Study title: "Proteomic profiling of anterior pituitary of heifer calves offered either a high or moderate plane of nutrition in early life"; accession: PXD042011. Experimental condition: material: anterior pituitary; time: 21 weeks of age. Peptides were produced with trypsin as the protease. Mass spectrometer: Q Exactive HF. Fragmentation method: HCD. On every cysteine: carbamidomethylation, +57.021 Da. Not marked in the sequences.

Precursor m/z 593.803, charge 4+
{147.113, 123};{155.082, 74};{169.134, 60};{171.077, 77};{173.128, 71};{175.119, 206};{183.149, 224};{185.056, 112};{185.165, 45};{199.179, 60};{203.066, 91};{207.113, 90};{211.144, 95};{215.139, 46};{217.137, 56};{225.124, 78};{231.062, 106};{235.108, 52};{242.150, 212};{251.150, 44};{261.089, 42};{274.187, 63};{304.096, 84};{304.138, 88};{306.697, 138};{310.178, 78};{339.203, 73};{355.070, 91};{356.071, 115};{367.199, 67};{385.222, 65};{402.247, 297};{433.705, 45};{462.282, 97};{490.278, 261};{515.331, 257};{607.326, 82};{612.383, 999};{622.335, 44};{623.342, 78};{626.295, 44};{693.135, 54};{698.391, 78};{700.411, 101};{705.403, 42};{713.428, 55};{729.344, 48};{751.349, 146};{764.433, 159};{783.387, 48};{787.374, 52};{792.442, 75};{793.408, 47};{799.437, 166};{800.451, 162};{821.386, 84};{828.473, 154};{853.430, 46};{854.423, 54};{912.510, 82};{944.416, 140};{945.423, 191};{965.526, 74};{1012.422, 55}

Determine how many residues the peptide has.
Number of residues: 21.

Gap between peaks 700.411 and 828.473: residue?
For a gap of 128.062, the match is glutamine (Q), with residue mass 128.059.

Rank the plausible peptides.
RFSVPLQHFCGGDASTPIQVR [secure, 99%]

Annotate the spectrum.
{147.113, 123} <none>;{155.082, 74} <none>;{169.134, 60} <none>;{171.077, 77} <none>;{173.128, 71} <none>;{175.119, 206} <y(1)>;{183.149, 224} <int. PL-CO>;{185.056, 112} <none>;{185.165, 45} <none>;{199.179, 60} <none>;{203.066, 91} <none>;{207.113, 90} <int. FS-CO>;{211.144, 95} <int. PL>;{215.139, 46} <none>;{217.137, 56} <none>;{225.124, 78} <none>;{231.062, 106} <none>;{235.108, 52} <int. FS>;{242.150, 212} <int. LQ>;{251.150, 44} <none>;{261.089, 42} <none>;{274.187, 63} <y(2)>;{304.096, 84} <none>;{304.138, 88} <none>;{306.697, 138} <y(5)++>;{310.178, 78} <none>;{339.203, 73} <int. PLQ>;{355.070, 91} <none>;{356.071, 115} <none>;{367.199, 67} <none>;{385.222, 65} <y(3)-NH3>;{402.247, 297} <y(3)>;{433.705, 45} <none>;{462.282, 97} <a(4)>;{490.278, 261} <b(4)>;{515.331, 257} <y(4)>;{607.326, 82} <none>;{612.383, 999} <y(5)>;{622.335, 44} <none>;{623.342, 78} <none>;{626.295, 44} <none>;{693.135, 54} <none>;{698.391, 78} <none>;{700.411, 101} <b(6)>;{705.403, 42} <none>;{713.428, 55} <y(6)>;{729.344, 48} <none>;{751.349, 146} <b(13)++>;{764.433, 159} <none>;{783.387, 48} <none>;{787.374, 52} <none>;{792.442, 75} <none>;{793.408, 47} <none>;{799.437, 166} <none>;{800.451, 162} <y(7)>;{821.386, 84} <b(15)-H2O++>;{828.473, 154} <b(7)>;{853.430, 46} <none>;{854.423, 54} <none>;{912.510, 82} <none>;{944.416, 140} <none>;{945.423, 191} <none>;{965.526, 74} <b(8)>;{1012.422, 55} <none>
Probable second peptide in the scan: DDSSKPVHLTAFLGYK, charge 3, m/z 593.31; its peaks: 147.113 [y(1)] | 231.062 [b(2)] | 310.178 [y(2)] | 367.199 [y(3)] | 698.391 [y(6)] | 729.344 [b(7)] | 799.437 [y(7)]